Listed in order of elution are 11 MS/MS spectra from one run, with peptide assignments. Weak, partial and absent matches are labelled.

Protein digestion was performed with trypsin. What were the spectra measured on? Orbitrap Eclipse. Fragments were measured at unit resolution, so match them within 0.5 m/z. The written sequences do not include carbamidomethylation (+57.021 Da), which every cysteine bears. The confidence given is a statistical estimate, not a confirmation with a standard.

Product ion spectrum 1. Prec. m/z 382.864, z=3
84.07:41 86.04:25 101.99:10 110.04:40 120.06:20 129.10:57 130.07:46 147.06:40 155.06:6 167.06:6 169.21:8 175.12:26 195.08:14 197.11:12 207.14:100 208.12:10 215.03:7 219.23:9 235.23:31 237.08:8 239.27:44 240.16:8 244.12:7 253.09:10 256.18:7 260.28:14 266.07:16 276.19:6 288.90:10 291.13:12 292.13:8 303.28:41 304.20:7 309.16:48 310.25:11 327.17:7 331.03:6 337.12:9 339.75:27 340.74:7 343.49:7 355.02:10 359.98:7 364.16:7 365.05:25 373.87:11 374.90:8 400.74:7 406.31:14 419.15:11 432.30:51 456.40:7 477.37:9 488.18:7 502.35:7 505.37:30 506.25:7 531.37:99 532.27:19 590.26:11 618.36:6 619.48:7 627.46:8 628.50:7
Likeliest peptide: TNESVSEPRK
Certainty: 0.25
Alternative assignments: KCPEEKAAGR isolated at M+1, probability 0.15
Peak identities (best match):
ion	m/z
y1+	147.06
y2+	303.28
y5++	309.16
y6+++	239.27
b4+	432.30
b5+	531.37
b5++	266.07
b6+	618.36
y1-H2O+	129.10
b3-H2O+	327.17
b5+ isotope	532.27

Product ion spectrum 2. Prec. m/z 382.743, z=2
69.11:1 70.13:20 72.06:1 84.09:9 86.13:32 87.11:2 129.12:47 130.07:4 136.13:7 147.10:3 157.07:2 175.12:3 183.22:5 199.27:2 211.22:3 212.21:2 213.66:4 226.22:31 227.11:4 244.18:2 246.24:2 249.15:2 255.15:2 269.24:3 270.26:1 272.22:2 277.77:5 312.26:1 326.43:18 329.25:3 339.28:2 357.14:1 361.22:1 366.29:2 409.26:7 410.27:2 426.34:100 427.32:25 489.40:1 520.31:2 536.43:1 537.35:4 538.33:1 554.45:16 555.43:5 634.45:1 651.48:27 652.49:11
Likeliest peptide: IPKPGPR
Certainty: 0.95
Alternative assignments: -
Peak identities:
ion	m/z
y1+	175.12
y3+	329.25
y4+	426.34
y4++	213.66
y5+	554.45
y5++	277.77
y6+	651.48
y6++	326.43
b2+	211.22
y2-NH3+	255.15
y4-NH3+	409.26
y5-NH3+	537.35
a2+	183.22
P immonium	70.13
y4-NH3+ isotope	410.27
y4+ isotope	427.32
y5-NH3+ isotope	538.33
y5+ isotope	555.43
y6+ isotope	652.49

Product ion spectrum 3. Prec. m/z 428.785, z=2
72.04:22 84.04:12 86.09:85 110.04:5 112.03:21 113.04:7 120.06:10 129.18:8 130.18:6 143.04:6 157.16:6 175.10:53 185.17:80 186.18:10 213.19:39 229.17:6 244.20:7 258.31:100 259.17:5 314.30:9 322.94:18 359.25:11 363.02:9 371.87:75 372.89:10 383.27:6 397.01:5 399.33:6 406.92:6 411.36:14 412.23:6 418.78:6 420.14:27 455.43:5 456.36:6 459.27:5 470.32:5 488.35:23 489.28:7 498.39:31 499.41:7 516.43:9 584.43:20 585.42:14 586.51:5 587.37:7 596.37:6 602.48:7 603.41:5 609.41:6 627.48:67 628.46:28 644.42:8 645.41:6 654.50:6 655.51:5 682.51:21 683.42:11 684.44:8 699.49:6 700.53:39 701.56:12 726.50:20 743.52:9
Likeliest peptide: unidentified

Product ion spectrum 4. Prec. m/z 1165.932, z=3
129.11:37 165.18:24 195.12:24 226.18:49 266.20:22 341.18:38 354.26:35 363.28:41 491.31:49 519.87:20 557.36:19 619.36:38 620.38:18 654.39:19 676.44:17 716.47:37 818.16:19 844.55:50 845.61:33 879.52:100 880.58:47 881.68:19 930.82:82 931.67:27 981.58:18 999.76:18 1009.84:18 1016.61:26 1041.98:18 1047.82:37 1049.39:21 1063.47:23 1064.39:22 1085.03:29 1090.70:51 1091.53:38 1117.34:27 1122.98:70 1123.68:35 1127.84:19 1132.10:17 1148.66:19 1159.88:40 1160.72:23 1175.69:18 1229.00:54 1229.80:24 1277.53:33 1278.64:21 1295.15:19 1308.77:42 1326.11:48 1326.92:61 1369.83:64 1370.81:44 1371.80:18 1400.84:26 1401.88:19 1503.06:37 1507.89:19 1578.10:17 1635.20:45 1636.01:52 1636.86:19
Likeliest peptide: HQHRHGVEPGTSRRPPDTAAVAEQRPGVAPER
Certainty: 0.70
Alternative assignments: -
Peak identities:
ion	m/z
y7++	363.28
y12+	1308.77
y18++	930.82
y27++	1400.84
b2+	266.20
b8+	981.58
b8++	491.31
b14+	1636.01
parent-H2O+++	1159.88
b14+ isotope	1636.86

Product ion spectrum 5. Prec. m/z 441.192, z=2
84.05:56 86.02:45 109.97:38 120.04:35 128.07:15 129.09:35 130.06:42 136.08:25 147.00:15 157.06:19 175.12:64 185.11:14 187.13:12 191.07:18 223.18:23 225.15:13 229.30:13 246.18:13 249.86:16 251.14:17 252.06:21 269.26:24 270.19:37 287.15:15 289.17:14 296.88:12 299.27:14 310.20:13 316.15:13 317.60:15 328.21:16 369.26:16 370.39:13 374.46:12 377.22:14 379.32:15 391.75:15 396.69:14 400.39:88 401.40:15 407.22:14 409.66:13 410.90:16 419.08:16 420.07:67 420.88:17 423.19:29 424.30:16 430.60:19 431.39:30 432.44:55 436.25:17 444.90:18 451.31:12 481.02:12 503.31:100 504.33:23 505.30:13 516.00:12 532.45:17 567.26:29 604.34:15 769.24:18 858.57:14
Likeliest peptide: AGWMGM(+15.99)GR
Certainty: 0.50
Alternative assignments: AGWM(+15.99)GMGR, probability 0.20
Peak identities (best match):
ion	m/z
y1+	175.12
y3+	379.32
y4+	436.25
y5+	567.26
y6++	377.22
b2+	129.09
b5+	503.31
y1-H2O+	157.06
a3+	287.15
parent-H2O++	432.44
b5+ isotope	504.33

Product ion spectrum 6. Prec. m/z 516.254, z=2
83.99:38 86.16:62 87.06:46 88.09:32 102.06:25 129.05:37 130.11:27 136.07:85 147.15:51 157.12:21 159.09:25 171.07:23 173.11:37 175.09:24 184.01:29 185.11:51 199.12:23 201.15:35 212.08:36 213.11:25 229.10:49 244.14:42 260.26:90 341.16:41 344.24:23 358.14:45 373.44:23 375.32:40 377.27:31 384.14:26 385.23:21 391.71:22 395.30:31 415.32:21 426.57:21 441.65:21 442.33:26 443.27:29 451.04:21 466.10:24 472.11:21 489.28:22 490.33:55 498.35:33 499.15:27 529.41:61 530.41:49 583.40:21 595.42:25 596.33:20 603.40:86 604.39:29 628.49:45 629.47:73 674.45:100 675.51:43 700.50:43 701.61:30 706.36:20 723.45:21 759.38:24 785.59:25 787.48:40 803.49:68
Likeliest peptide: NNEALDDLK
Certainty: 0.99
Alternative assignments: -
Peak identities:
ion	m/z
y1+	147.15
y2+	260.26
y3+	375.32
y4+	490.33
y5+	603.40
y6+	674.45
y7+	803.49
b2+	229.10
b3+	358.14
b2-NH3+	212.08
b3-NH3+	341.16
a2+	201.15
L/I immonium	86.16
y5+ isotope	604.39
y6+ isotope	675.51

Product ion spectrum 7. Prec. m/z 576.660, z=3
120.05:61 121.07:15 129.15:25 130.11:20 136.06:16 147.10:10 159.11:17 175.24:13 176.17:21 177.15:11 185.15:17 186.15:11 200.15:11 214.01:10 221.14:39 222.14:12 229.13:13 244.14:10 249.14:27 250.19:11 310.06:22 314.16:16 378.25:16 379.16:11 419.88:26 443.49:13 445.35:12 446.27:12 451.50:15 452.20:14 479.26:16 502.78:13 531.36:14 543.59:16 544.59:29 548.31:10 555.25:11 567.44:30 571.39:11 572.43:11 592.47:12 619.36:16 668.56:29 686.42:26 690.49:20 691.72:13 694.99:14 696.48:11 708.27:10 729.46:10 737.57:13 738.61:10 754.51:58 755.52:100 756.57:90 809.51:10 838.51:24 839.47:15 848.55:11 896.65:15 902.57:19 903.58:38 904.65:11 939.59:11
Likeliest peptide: AKIPGTGALASAAAAVSGSK
Certainty: 0.95
Alternative assignments: -
Peak identities:
ion	m/z
y1+	147.10
y4+	378.25
y6+	548.31
y7+	619.36
y8+	690.49
y10+	848.55
b2+	200.15
b8+	696.48
b9+	809.51
y1-H2O+	129.15
y6-NH3+	531.36

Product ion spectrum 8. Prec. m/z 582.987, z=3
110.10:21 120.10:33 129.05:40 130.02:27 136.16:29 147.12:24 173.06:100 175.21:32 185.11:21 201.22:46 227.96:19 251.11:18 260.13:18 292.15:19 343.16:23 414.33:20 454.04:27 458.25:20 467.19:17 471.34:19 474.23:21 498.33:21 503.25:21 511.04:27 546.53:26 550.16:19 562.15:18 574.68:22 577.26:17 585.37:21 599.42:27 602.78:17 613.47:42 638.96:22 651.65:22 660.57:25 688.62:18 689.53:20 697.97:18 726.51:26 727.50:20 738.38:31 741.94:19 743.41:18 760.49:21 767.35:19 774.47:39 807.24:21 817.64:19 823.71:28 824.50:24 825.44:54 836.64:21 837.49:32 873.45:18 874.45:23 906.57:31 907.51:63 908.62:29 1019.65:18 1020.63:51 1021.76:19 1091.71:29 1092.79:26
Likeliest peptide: no reliable match

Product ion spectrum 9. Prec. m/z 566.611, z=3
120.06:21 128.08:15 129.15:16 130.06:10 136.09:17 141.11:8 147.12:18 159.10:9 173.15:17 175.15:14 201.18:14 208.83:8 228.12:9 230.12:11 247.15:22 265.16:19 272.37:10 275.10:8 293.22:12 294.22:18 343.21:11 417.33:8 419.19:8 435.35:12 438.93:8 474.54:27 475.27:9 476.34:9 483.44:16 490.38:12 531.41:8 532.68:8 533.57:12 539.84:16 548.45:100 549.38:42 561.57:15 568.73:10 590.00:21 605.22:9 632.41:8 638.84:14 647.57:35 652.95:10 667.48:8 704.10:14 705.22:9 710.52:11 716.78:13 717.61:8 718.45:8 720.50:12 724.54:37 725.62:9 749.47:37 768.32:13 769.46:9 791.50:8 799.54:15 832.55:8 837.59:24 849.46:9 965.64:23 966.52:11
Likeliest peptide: VTGM(+15.99)DFFNHAAPVFK isolated at M+1
Certainty: 0.90
Alternative assignments: -
Peak identities:
ion	m/z
y1+	147.12
y2+	294.22
y4+	490.38
y5+	561.57
y6+	632.41
y12++	720.50
y14++	799.54
b2+	201.18
b6+	667.48
b10++	568.73
b12++	652.95
y1-H2O+	129.15
a2+	173.15
a3+	230.12
b9++ or y14+++	533.57
F immonium	120.06

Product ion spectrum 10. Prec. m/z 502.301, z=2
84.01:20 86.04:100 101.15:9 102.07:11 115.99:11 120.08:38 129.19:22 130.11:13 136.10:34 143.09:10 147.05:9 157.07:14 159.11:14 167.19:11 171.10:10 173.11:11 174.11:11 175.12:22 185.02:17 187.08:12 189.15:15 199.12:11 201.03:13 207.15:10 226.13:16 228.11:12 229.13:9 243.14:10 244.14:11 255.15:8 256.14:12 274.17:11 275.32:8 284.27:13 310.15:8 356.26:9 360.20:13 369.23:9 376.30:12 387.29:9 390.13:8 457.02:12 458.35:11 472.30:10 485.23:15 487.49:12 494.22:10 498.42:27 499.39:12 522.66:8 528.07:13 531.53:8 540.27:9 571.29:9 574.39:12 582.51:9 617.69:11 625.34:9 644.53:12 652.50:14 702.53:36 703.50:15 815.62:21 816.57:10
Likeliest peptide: STLGFPLIR
Certainty: 0.80
Alternative assignments: -
Peak identities:
ion	m/z
y1+	175.12
y4+	498.42
y6+	702.53
y7+	815.62
b2+	189.15
b2-H2O+	171.10
b3-H2O+	284.27
a3+	274.17
L/I immonium	86.04
F immonium	120.08
y4+ isotope	499.39
y6+ isotope	703.50
y7+ isotope	816.57

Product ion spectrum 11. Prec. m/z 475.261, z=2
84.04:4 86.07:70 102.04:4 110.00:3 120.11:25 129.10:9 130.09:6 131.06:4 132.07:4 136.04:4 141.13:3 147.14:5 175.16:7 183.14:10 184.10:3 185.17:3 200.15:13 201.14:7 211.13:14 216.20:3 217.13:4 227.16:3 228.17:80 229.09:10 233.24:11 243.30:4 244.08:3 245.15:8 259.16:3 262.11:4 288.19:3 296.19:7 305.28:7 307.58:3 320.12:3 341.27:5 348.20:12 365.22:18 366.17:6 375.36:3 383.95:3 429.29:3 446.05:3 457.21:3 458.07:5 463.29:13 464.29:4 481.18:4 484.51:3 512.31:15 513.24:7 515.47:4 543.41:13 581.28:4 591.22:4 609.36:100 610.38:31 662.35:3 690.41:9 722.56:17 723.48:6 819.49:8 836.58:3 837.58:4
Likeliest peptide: unidentified